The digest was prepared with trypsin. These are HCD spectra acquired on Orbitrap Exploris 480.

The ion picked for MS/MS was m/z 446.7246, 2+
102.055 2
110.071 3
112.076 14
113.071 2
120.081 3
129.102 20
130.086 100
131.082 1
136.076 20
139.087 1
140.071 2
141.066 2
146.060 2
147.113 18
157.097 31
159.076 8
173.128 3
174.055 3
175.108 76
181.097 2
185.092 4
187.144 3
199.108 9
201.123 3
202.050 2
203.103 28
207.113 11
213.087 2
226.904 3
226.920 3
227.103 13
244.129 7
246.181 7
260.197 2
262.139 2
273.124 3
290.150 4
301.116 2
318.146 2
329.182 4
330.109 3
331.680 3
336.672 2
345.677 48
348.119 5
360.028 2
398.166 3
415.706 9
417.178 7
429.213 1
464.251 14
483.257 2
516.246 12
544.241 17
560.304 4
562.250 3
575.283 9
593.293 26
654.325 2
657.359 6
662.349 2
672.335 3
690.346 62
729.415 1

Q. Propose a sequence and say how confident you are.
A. TTPEW[Dioxidation]VK, 0.90

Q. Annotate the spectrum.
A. immonium E = 102.055, y1-H2O = 129.102, y1-NH3 = 130.086, y1 = 147.113, a2 = 175.108, internal TP-H2O = 181.097, b2-H2O = 185.092, internal TP = 199.108, b2 = 203.103, internal PE = 227.103, y2 = 246.181, internal W[Dioxidation]V-CO = 290.150, internal W[Dioxidation]V = 318.146, internal EW[Dioxidation]-H2O = 330.109, y5-H2O++ = 336.672, y5++ = 345.677, internal EW[Dioxidation] = 348.119, y3 = 464.251, internal PEW[Dioxidation]V = 544.241, y4-H2O = 575.283, y4 = 593.293, y5-H2O = 672.335, y5 = 690.346